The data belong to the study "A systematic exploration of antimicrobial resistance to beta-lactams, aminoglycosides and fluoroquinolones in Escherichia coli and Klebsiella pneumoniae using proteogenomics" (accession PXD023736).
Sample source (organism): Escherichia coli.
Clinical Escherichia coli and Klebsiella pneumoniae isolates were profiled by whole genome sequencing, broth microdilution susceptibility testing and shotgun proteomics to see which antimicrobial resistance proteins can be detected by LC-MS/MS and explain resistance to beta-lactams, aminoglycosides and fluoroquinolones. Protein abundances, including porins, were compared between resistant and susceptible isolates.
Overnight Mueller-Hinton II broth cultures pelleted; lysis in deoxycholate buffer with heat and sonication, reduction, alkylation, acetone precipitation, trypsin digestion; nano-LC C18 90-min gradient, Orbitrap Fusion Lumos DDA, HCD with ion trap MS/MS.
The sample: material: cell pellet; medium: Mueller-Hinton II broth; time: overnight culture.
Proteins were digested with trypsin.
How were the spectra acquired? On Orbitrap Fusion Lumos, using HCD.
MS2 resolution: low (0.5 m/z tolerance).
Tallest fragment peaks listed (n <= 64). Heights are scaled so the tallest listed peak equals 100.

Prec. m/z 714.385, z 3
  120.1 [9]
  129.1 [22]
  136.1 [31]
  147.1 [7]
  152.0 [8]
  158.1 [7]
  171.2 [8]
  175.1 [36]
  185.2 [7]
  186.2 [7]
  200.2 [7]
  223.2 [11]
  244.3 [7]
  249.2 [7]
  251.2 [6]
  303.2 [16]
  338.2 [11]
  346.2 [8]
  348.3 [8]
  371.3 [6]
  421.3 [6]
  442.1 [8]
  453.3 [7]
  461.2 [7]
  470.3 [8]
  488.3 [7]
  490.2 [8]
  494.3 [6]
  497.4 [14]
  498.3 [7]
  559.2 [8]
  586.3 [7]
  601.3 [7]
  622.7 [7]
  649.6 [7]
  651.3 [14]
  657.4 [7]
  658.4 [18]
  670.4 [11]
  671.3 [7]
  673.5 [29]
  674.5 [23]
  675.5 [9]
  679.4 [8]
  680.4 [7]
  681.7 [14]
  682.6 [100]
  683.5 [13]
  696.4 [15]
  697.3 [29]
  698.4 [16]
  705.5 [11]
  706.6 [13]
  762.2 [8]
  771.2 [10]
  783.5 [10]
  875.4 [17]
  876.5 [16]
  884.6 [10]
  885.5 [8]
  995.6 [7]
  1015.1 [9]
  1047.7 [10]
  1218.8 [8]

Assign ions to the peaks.
129.1 y1-H2O, 136.1 immonium Y, 147.1 y1, 171.2 b2, 244.3 y2, 249.2 y4²⁺, 470.3 b5-H2O, 488.3 b5, 497.4 y4, 601.3 b6, 682.6 y6, 683.5 y6 13C, 762.2 y14-H2O²⁺, 771.2 y14²⁺, 783.5 y7, 884.6 y8, 995.6 b10, 1047.7 y9

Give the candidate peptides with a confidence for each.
{"IGDSDIHGSLVYTTGKPRPK": "99%"}

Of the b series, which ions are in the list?
b2, b5, b6 and b10.

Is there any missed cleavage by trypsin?
Zero missed sites.